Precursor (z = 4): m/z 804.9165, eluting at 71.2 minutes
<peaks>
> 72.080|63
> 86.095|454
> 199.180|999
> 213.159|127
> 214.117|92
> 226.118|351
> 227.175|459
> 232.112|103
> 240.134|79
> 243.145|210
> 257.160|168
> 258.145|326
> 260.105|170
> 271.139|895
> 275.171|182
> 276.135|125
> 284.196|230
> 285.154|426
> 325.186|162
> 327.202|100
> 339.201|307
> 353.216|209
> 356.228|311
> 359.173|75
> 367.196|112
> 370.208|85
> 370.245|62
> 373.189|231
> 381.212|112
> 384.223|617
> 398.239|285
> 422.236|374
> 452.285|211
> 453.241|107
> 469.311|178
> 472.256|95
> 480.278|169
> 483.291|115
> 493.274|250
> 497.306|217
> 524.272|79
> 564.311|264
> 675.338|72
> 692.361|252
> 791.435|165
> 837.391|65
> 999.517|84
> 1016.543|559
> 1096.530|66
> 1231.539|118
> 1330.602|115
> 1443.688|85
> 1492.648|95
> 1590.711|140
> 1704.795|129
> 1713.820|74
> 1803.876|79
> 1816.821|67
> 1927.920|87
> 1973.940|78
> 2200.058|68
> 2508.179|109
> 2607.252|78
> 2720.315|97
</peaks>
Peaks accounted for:
275.171	y2
422.236	y3
493.274	y4
564.311	y5
692.361	y6
791.435	y7
1016.543	y9
1927.920	y16
2508.179	y21
2607.252	y22
2720.315	y23
227.175	b2
284.196	b3
398.239	b4
497.306	b5
257.160	y2-H2O
258.145	y2-NH3
675.338	y6-NH3
999.517	y9-NH3
381.212	b4-NH3
480.278	b5-NH3
199.180	a2
370.245	a4
469.311	a5
213.159	internal-VL
214.117	internal-NV
226.118	internal-PQ
232.112	internal-VC[Carbamidomethyl]-CO
260.105	internal-VC[Carbamidomethyl]
271.139	internal-GNV
276.135	internal-FQ
285.154	internal-LGN
325.186	internal-PQV
327.202	internal-NVL
359.173	internal-VC[Carbamidomethyl]V
370.208	internal-VQAA
373.189	internal-LVC[Carbamidomethyl]
384.223	internal-LGNV
453.241	internal-PQVQ
472.256	internal-VLVC[Carbamidomethyl]
72.080	immonium V
86.095	immonium L/I
Best hit: LLGNVLVC[Carbamidomethyl]VLAHH[Carbamidomethyl]FGHDFNPQVQAAFQK - 20%; alternatively LLGNVLVC[Carbamidomethyl]VLAHHFGH[Carbamidomethyl]DFNPQVQAAFQK - 20%; alternatively LLGNVLVC[Carbamidomethyl]VLAHHFGHD[Carbamidomethyl]FNPQVQAAFQK - 15%; alternatively LLGNVLVC[Carbamidomethyl]VLAH[Carbamidomethyl]HFGHDFNPQVQAAFQK - 10%
Precursor neutral mass: 3215.637 Da

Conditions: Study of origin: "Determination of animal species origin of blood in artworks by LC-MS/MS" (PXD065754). The sample: extract: tryptic peptide digest. Protease: trypsin. The mass spectrometer used for acquisition was timsTOF HT.